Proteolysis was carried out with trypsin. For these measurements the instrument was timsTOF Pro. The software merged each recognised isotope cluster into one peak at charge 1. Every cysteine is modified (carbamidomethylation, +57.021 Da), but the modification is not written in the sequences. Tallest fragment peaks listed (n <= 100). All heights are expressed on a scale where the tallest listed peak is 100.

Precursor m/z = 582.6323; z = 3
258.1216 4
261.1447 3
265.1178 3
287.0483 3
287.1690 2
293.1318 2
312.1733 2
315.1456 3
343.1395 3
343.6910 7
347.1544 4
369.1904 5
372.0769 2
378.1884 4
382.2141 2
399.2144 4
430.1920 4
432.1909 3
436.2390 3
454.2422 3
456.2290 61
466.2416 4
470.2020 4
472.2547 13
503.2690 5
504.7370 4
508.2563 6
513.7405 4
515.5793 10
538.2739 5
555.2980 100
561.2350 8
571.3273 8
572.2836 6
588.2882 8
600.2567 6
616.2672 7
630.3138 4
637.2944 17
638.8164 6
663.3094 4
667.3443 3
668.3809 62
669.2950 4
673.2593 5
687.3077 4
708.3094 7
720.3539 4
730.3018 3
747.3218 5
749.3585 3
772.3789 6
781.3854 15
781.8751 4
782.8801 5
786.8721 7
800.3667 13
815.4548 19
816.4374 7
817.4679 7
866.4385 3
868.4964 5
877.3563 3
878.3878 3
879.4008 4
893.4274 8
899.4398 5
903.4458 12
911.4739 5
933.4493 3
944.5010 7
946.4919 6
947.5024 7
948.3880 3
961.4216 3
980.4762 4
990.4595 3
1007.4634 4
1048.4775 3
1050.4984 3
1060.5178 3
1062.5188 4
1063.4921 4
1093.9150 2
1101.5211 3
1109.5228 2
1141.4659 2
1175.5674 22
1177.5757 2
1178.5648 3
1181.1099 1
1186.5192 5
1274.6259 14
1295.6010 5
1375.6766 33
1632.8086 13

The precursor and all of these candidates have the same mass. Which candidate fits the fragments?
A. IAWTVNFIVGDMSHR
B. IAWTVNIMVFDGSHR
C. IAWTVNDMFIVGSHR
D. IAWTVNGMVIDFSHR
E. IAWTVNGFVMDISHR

Result: C, IAWTVNDMFIVGSHR. Count of matched b and y ions: 10 for A, 11 for B, 15 for C, 10 for D and 10 for E.

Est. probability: 0.99
Peaks accounted for:
ion	m/z
AW internal	258.1216
y2	312.1733
y3	399.2144
TVND internal	430.1920
b4-H2O	454.2422
y4	456.2290
b4	472.2547
y5-NH3	538.2739
y5	555.2980
b5	571.3273
y10²⁺	588.2882
b6-H2O	667.3443
y6	668.3809
y13-H2O²⁺	772.3789
y13²⁺	781.3854
y7	815.4548
y8	946.4919
y10	1175.5674
y11	1274.6259
y12	1375.6766
y14	1632.8086